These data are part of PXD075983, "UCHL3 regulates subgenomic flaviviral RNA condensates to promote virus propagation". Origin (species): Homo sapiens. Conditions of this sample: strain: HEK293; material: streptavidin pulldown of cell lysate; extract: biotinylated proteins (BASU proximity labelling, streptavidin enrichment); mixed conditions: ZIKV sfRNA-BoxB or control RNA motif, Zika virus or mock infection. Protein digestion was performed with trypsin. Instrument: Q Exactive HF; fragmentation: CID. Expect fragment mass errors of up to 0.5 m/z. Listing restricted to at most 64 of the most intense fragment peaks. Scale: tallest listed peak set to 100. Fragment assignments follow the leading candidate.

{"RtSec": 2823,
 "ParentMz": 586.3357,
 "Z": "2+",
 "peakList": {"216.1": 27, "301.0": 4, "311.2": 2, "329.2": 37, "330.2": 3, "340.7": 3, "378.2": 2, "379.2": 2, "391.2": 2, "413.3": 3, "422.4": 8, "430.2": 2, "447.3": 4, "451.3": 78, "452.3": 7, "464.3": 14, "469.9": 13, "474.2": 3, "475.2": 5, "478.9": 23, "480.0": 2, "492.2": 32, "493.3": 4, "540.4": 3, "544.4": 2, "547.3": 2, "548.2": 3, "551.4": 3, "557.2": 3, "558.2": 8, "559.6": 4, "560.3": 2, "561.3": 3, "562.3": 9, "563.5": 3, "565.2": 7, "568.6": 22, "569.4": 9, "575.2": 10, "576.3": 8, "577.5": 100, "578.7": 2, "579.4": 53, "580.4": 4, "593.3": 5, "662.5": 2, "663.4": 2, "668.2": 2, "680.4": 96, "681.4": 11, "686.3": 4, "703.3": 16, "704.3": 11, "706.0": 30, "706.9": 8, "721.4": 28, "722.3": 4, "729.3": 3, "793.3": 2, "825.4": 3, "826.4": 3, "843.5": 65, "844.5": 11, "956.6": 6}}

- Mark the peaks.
  216.1 b2, 311.2 b3-H2O, 329.2 b3, 422.4 y4^2, 451.3 y1, 452.3 y1 isotope, 464.3 a4, 469.9 y5-H2O^2, 474.2 b4-H2O, 475.2 b4-NH3, 478.9 y5^2, 492.2 b4, 493.3 b4 isotope, 562.3 y2-NH3, 563.5 y2-NH3 isotope, 575.2 b5-H2O, 577.5 parent-H2O^2, 579.4 y2, 580.4 y2 isotope, 593.3 b5, 662.5 y3-H2O, 680.4 y3, 681.4 y3 isotope, 703.3 b6-H2O, 721.4 b6, 722.3 b6 isotope, 825.4 y4-H2O, 843.5 y4, 844.5 y4 isotope, 956.6 y5

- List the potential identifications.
  TNIYTQK[TMTpro] (prob. 0.99)

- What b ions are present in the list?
  b2, b3, b4, b5 and b6.

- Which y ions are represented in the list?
  y1, y2, y3, y4 and y5.

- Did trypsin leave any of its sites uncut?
  None.